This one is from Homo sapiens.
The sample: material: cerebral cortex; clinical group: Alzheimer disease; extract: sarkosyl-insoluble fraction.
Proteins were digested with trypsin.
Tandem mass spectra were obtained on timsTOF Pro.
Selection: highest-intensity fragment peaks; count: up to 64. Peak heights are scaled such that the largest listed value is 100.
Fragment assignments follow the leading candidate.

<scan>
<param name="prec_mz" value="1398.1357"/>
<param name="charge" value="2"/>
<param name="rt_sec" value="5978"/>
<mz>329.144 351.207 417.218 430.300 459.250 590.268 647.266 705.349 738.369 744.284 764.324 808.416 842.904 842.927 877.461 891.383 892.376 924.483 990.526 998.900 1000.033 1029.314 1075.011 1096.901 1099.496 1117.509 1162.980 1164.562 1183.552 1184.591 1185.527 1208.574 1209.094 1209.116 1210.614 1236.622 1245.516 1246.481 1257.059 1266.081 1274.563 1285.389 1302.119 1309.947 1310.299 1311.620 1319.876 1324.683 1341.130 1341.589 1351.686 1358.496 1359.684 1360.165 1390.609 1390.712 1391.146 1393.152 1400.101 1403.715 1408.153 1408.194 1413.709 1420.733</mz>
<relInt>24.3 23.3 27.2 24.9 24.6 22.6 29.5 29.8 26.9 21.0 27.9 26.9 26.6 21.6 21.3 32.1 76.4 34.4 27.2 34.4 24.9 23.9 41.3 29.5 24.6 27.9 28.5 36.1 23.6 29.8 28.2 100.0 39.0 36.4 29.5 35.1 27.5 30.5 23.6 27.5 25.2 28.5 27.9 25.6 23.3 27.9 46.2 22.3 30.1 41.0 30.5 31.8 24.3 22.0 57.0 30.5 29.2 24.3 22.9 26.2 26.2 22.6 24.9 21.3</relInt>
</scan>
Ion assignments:
459.25 y3 +FHR
891.38 y7
842.90 y15++
1075.01 y19++
1208.57 y22++ +PGL
1266.08 y23++ +D
1341.59 y24++ +C(triox)
647.27 b6
1390.61 b13-H2O
Best candidate: IC(triox)DPGLTSFEPEALGNLVEGMDFHR
Confidence: 40%
Next best: n/a
Measured neutral mass: 2794.257 Da